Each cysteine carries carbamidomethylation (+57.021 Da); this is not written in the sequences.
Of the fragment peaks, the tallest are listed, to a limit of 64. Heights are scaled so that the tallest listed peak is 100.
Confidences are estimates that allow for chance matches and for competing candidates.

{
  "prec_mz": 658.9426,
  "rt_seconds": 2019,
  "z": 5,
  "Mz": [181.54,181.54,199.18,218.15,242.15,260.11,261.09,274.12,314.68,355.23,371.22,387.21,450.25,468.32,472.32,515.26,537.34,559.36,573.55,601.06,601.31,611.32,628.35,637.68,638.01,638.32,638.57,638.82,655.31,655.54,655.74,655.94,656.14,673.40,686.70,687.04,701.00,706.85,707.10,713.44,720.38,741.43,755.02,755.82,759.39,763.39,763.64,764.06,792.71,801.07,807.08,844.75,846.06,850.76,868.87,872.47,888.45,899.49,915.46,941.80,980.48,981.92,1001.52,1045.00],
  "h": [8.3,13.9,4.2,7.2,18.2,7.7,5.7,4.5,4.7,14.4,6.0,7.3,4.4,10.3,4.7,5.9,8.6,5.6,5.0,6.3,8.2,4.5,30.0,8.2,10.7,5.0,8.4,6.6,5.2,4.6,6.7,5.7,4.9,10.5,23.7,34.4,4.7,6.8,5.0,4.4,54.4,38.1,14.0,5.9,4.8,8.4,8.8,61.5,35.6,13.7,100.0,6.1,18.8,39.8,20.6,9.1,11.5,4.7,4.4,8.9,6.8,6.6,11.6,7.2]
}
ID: IQLLCLMEMTFTRPANHRQLTFEEIAK
Confidence: 90%
Modifications: only the fixed ones
Monoisotopic mass: 3289.6774 Da
Precursor mass error: -0.2 ppm
Backbone bonds with an ion: 11 of 26
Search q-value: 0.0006
Organism: Homo sapiens
Observed mass: 3289.677 Da
Order not shown by the fragments: I1-Q2, T12-I25, A26-K27
Fragment ions: y2 218.15; b2 242.15; internal ME 261.09; internal LC 274.12; b3 355.23; internal LLC 387.21; b4 468.32; internal QLLC 515.26; b5-NH3 611.32; b5 628.35; y16^3 637.68; y16^3 iso1 638.01; p-NH3^5 655.54; p-NH3^5 iso1 655.74; p-NH3^5 iso2 655.94; p-NH3^5 iso3 656.14; y17^3 686.70; y17^3 iso1 687.04; a6 713.44; y18^3 720.38; b6 741.43; y19^3 764.06; y20^3 807.08; y21^3 850.76; b7 872.47; y22^3 888.45; y23^3 941.80; b8 1001.52

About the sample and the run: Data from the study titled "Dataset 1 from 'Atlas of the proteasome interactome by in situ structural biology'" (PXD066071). The sample was prepared from Homo sapiens. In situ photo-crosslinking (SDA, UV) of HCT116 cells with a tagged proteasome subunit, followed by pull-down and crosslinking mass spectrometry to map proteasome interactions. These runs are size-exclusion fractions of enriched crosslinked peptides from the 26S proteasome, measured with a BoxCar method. Experimental condition: treatment: in situ SDA crosslinking with UV; fraction: SEC fraction 5. Proteins were digested with trypsin. Run on Orbitrap Eclipse.